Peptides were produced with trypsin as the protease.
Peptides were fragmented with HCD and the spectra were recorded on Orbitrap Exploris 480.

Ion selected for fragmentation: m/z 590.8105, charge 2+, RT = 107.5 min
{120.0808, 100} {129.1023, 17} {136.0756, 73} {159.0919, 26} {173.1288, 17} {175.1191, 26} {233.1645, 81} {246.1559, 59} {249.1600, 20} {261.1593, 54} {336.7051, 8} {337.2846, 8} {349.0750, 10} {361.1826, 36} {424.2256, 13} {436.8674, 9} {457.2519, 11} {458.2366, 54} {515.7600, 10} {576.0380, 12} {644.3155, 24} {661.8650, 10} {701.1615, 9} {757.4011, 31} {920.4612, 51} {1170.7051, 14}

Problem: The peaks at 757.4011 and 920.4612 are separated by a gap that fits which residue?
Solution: With a residue mass of 163.0633, tyrosine (Y) matches the gap of 163.0601.

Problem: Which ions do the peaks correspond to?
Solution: imm(F) 120.0808 | imm(Y) 136.0756 | imm(W) 159.0919 | y1 175.1191 | a2 233.1645 | y2 246.1559 | b2 261.1593 | y3 361.1826 | b3 424.2256 | y4 458.2366 | y5 644.3155 | y6 757.4011 | y7 920.4612

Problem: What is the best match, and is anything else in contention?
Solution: FLYIWPN[+0.9840]AR
Chance of being right: 0.99
Competing matches: nothing close